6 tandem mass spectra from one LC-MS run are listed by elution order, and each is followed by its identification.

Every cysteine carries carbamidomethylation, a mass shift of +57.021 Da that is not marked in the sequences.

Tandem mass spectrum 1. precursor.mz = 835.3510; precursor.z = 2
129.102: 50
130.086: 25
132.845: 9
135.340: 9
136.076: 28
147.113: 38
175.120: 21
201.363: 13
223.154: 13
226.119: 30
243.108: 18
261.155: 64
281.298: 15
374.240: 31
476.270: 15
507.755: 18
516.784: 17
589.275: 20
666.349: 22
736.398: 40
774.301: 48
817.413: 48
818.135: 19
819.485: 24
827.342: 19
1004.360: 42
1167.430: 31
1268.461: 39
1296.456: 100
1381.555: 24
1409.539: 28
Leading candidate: DRDTGNDDDYEINK (90%)
PTMs: none
Theoretical neutral mass: 1668.6863 Da
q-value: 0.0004
Peak labels:
- 1296.456: b(11)+
- 261.155: y(2)+
- 129.102: y(1)-H2O+
- 774.301: b(7)+
- 1004.360: b(9)+
- 1268.461: a(11)+
- 147.113: y(1)+
- 374.240: y(3)+
- 1167.430: b(10)+
- 1409.539: b(12)+
- 136.076: Y immonium
- 130.086: y(1)-NH3+
- 1381.555: y(12)-NH3+
- 666.349: y(5)+

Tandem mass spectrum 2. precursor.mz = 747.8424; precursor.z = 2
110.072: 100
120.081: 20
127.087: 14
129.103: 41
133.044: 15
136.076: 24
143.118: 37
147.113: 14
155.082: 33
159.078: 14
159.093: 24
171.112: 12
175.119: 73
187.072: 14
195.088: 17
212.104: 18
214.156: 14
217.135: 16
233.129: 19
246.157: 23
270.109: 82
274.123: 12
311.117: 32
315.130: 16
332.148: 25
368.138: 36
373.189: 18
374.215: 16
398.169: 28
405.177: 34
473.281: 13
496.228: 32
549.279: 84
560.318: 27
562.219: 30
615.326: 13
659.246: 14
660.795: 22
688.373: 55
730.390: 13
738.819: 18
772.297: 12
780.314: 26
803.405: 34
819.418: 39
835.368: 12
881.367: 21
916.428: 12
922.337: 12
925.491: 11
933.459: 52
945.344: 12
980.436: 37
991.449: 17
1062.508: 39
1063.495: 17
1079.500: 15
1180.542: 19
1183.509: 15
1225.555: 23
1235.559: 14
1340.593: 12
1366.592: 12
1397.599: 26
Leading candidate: DAQTVVTGGEDGSMK (90%)
PTMs: none
Theoretical neutral mass: 1493.6668 Da
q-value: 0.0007
Peak labels:
- 129.103: y(1)-H2O+
- 980.436: y(10)+
- 405.177: y(4)-NH3+
- 398.169: b(4)-H2O+
- 780.314: y(8)+
- 881.367: y(9)+
- 1180.542: y(12)+
- 315.130: b(3)+
- 1079.500: y(11)+
- 159.078: a(2)+
- 187.072: b(2)+
- 147.113: y(1)+
Likely co-fragmented peptide: PGDYENMQSVQAR, charge 2, m/z 747.84; its peaks: b(2)+ 155.082, y(1)+ 175.119, y(2)+ 246.157, b(3)+ 270.109, y(3)+ 374.215, y(4)+ 473.281, y(5)+ 560.318, b(5)+ 562.219, y(6)+ 688.373, y(7)+ 819.418, y(8)+ 933.459, y(10)+ 1225.555, y(11)+ 1340.593

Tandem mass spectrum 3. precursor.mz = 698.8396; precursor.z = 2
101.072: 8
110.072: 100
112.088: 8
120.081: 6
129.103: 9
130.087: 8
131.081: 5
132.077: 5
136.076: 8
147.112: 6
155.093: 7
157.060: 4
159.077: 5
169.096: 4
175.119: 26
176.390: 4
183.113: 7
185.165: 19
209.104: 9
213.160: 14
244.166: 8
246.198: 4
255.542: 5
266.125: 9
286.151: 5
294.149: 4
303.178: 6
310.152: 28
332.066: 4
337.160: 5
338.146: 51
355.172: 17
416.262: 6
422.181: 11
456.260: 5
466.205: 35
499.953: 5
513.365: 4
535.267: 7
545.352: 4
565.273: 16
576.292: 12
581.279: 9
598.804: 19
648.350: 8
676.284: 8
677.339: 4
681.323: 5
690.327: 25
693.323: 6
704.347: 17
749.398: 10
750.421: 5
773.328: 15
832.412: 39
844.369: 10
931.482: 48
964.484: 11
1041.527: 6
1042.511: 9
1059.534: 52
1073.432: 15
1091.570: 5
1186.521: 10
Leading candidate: [Acetyl]-SAHQVQQCLQR (99%)
PTMs: acetylation on the N-terminus
Theoretical neutral mass: 1395.6677 Da
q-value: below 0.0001
Peak labels:
- 110.072: H immonium
- 1059.534: y(8)+
- 338.146: b(3)+
- 931.482: y(7)+
- 832.412: y(6)+
- 466.205: b(4)+
- 310.152: a(3)+
- 175.119: y(1)+
- 690.327: p-NH3++
- 598.804: y(9)++
- 704.347: y(5)+
- 565.273: b(5)+
- 576.292: y(4)+
- 1042.511: y(8)-NH3+
- 266.125: int HQ
- 209.104: int AH
- 101.072: Q immonium
- 112.088: R-NH3 immonium
- 416.262: y(3)+
- 303.178: y(2)+
- 337.160: int AHQ
- 286.151: y(2)-NH3+

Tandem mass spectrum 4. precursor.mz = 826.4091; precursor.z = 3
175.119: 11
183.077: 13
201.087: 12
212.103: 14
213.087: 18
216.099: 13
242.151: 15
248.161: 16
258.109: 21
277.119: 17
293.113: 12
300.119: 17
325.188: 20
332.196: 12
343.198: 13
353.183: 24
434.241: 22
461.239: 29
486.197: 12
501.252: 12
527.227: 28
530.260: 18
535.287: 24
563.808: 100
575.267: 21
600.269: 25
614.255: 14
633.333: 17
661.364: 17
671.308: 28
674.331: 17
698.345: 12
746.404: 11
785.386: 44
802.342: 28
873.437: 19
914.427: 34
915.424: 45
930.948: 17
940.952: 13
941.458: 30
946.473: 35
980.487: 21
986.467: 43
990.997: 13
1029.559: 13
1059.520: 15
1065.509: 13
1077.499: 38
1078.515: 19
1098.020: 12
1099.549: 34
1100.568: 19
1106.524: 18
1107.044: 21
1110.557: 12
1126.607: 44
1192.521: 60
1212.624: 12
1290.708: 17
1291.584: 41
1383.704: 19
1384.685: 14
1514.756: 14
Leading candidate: EAGLFVTSGTMGNLLAIMAHCQR (99%)
PTMs: only the fixed ones
Theoretical neutral mass: 2476.2025 Da
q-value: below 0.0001
Peak labels:
- 915.424: y(7)+
- 986.467: y(8)+
- 1099.549: y(9)+
- 802.342: y(6)+
- 671.308: y(5)+
- 600.269: y(4)+
- 353.183: b(4)-H2O+
- 980.487: y(18)++
- 258.109: b(3)+
- 1383.704: y(12)+
- 930.948: y(17)++
- 242.151: int AGL
- 1514.756: y(13)+
- 183.077: b(2)-H2O+
- 1110.557: y(20)++
- 1212.624: y(10)+
- 201.087: b(2)+
- 175.119: y(1)+

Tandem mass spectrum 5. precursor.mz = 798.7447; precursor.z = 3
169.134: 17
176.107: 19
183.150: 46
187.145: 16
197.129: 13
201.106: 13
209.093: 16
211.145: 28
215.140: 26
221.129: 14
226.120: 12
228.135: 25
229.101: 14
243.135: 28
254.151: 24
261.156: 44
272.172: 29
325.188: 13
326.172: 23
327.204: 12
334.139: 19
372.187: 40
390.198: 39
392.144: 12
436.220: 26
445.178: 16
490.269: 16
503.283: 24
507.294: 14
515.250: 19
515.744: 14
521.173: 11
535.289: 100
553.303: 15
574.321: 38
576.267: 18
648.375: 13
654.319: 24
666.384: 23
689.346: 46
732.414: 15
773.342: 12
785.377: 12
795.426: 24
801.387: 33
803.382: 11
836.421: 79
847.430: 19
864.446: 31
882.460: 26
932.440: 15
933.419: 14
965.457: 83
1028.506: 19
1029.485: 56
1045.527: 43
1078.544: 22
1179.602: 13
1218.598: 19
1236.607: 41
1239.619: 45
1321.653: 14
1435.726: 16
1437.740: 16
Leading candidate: EPLNVLESYLGTLEFDAIENK (99%)
PTMs: none
Theoretical neutral mass: 2393.2002 Da
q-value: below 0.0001
Peak labels:
- 535.289: b(5)-H2O+
- 965.457: y(8)+
- 836.421: y(7)+
- 183.150: int PL-CO
- 689.346: y(6)+
- 261.156: y(2)+
- 1045.527: b(9)+
- 1236.607: y(11)+
- 372.187: y(3)-H2O+
- 390.198: y(3)+
- 574.321: y(5)+
- 864.446: b(8)-H2O+
- 243.135: int LE
- 211.145: int PL
- 215.140: int TL
- 436.220: b(4)-H2O+
- 882.460: b(8)+
- 228.135: int LN
- 503.283: y(4)+
- 795.426: b(7)+
- 666.384: b(6)+
- 1078.544: y(9)+
- 1218.598: y(11)-H2O+
- 1028.506: b(9)-NH3+
- 334.139: int FDA
- 187.145: int TL-CO
- 209.093: b(2)-H2O+
- 553.303: b(5)+
- 325.188: int PLN
- 1179.602: y(10)+
- 197.129: int TL-H2O
- 648.375: b(6)-H2O+
- 327.204: int LNV
- 392.144: int EFD

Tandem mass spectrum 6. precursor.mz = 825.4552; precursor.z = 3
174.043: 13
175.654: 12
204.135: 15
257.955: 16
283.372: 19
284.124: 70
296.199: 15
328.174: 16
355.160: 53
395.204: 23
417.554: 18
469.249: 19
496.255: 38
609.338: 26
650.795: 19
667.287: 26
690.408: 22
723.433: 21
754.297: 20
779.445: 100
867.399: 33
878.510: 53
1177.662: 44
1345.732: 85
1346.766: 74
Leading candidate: ECLQTALSLLPADALVGLITYGR (90%)
PTMs: only the fixed ones
Theoretical neutral mass: 2473.3250 Da
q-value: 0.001
Peak labels:
- 779.445: y(7)+
- 284.124: int PAD
- 878.510: y(8)+
- 355.160: int PADA
- 1177.662: y(11)+
- 496.255: y(4)+
- 609.338: y(5)+
- 395.204: y(3)+

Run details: enzyme=trypsin. Frag. method: HCD.